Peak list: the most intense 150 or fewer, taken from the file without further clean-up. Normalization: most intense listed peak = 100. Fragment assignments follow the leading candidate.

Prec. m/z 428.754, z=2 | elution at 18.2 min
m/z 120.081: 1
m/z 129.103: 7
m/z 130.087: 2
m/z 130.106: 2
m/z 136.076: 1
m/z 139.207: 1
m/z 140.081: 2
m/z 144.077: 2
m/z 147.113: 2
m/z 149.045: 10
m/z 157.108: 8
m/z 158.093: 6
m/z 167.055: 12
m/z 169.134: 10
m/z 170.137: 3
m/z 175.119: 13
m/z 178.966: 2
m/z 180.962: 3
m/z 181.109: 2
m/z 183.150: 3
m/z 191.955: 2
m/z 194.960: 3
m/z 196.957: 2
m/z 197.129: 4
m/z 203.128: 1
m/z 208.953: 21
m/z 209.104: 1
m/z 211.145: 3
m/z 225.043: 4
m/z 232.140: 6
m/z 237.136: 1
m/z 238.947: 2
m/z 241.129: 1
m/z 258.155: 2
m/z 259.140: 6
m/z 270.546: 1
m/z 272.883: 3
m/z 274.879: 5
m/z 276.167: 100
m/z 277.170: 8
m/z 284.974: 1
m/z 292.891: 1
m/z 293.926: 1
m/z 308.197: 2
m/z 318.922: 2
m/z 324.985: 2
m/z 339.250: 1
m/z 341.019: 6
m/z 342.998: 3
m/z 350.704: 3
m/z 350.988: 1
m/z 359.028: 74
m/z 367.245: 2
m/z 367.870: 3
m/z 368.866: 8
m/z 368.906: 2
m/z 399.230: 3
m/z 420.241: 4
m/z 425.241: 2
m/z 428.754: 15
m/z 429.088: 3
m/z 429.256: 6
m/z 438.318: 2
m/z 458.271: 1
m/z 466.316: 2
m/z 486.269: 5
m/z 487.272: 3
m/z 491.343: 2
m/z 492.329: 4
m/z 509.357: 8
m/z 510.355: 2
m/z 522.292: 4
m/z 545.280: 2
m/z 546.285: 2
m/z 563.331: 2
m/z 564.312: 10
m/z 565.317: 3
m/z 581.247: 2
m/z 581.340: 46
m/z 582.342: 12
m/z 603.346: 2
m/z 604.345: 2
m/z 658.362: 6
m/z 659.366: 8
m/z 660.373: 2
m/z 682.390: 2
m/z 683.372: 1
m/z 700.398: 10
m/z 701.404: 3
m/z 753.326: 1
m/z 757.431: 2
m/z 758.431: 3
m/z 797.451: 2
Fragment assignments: 175.12 is y1 +R, 276.17 is y2 +T, 603.35 is y5 +IVD, 700.40 is y6 +P, 350.70 is y6++, 367.25 is b3 +RPI, 466.32 is b4 +V, 581.34 is b5 +D, 682.39 is b6 +T, 157.11 is y1-H2O, 158.09 is y1-NH3, 258.16 is y2-H2O, 259.14 is y2-NH3, 683.37 is y6-NH3, 237.14 is b2-NH3, 563.33 is b5-H2O, 564.31 is b5-NH3, 339.25 is a3, 438.32 is a4, 420.24 is p-NH3++, 428.75 is p++, 183.15 is int(PI-CO), 211.15 is int(PI), 425.24 is int(PIVD), 277.17 is y2 iso1, 429.26 is p++ iso1, 565.32 is b5-NH3 iso1, 582.34 is b5 iso1, 604.35 is y5 iso1, 701.40 is y6 iso1
Putative IDs:
  RPIVDTR (confidence 99%)
Monoisotopic mass: 855.4926 Da
Backbone bonds with an ion: 6 of 6
Source protein: Fibronectin type-III domain-containing protein (PTSG_06772, F2UER7)
Protein's organism: Salpingoeca rosetta

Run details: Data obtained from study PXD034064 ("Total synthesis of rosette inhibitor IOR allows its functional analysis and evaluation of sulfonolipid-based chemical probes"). Digestion of the proteins employed trypsin.